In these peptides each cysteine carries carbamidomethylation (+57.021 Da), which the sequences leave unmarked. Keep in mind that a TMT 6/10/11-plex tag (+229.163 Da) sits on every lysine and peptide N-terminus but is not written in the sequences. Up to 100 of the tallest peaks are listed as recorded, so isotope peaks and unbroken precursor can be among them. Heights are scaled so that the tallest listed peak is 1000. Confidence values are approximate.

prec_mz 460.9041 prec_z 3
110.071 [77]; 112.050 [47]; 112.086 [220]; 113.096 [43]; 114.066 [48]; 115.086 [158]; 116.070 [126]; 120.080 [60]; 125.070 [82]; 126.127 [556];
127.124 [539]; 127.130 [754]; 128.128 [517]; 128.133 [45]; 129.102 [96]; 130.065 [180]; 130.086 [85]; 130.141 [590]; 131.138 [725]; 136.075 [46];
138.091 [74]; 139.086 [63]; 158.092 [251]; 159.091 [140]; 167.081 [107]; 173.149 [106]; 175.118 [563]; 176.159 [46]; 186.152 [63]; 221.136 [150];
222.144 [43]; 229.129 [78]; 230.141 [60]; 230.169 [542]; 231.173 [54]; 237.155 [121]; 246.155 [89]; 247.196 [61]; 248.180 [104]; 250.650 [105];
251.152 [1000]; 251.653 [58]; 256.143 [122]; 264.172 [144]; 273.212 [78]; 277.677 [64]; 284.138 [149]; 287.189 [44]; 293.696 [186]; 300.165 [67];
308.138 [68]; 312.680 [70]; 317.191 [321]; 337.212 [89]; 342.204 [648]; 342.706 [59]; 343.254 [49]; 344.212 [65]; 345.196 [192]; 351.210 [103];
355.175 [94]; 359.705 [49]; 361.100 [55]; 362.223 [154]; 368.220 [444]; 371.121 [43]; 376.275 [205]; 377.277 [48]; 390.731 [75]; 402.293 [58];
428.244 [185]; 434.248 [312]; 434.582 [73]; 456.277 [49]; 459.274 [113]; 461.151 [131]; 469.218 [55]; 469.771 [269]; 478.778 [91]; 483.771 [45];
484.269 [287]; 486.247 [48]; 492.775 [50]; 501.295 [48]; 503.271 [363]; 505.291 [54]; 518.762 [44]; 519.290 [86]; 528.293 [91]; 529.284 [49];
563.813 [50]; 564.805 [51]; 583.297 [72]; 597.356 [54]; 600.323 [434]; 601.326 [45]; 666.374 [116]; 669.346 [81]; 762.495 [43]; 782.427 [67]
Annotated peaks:
imm. R-NH3 112.086
reporter 126.127
reporter 127.124
reporter 127.130
reporter 128.128
reporter 128.133
reporter 130.141
reporter 131.138
y(1)-NH3 158.092
imm. W 159.091
y(1) 175.118
y(2)-NH3 229.129
intact tag 230.169
intact tag 13C 231.173
y(2) 246.155
b(2)^2 251.152
b(2)^2 13C 251.653
internal PW-CO 256.143
internal PW 284.138
y(3)-NH3 300.165
y(3) 317.191
b(4)-H3PO4^2 342.204
b(4)-H3PO4^2 13C 342.706
b(1) 345.196
internal PWA 355.175
b(5)-H3PO4^2 390.731
precursor-H3PO4^3 428.244
y(8)-H3PO4^2 469.771
b(6)-H3PO4^2 483.771
b(2)-NH3 484.269
y(4)-NH3 486.247
b(2) 501.295
y(4) 503.271
b(7)-H3PO4^2 519.290
y(5)-NH3 583.297
b(3)-NH3 597.356
y(5) 600.323
y(5) 13C 601.326
y(6)-H3PO4 669.346
y(7)-H3PO4 782.427
First choice: DRLS(+79.97)PWAAR
Probability correct: 99%
Chemical formula: C55[13C]4H95N17[15N]O18P
Calculated monoisotopic mass: 1379.6914 Da
Error: -0.7 ppm
Cleavages seen: 7 of 8
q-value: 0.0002
Protein match: Centrosomal protein of 128 kDa (CEP128, Q6ZU80)
Position in protein: 15-23
Species: Homo sapiens
Neutral mass: 1379.690 Da

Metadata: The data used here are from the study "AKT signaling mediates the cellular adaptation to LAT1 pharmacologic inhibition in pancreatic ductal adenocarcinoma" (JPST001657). Species: Homo sapiens. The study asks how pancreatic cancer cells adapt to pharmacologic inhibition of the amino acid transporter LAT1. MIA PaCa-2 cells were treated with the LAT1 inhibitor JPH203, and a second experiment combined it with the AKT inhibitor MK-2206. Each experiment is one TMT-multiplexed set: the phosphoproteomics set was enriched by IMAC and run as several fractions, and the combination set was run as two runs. Protease for the digest: trypsin. The instrument was Q Exactive.